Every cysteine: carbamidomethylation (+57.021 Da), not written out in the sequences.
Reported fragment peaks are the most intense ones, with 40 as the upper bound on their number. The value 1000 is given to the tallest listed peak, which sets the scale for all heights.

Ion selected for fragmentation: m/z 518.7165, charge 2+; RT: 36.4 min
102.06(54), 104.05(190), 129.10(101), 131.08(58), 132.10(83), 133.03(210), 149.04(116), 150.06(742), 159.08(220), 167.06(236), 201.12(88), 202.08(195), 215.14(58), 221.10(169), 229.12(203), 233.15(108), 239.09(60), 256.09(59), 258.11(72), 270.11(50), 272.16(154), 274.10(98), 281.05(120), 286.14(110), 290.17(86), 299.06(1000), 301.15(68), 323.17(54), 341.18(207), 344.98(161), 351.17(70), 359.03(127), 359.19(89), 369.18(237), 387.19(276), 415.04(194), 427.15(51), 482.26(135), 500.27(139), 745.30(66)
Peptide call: SNVEEADAAM
ID confidence: 99%
Modifications: none
Explained intensity: 24%
Cleavages seen: 5 of 9
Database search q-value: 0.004
Specificity: one end was not made by the enzyme
Stretches of unproven order: S1-N2, E4-D7
Marked peaks: E immonium = 102.06, M immonium = 104.05, y1 = 150.06, b2 = 202.08, y2 = 221.10, int. ADA = 258.11, b3 = 301.15, b7 = 745.30

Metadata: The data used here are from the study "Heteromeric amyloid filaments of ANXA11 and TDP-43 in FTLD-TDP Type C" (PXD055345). Sample from Homo sapiens. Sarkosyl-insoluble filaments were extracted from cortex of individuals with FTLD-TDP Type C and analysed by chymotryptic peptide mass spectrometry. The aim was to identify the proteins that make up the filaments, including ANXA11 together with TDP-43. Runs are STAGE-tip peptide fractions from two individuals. Recorded for this sample: material: prefrontal cortex, sarkosyl-insoluble filament extract; clinical group: FTLD-TDP type C; extract: sarkosyl-insoluble, chymotrypsin digest; fraction: 5. The peptides result from digestion with chymotrypsin. Setup: Q Exactive Plus, HCD.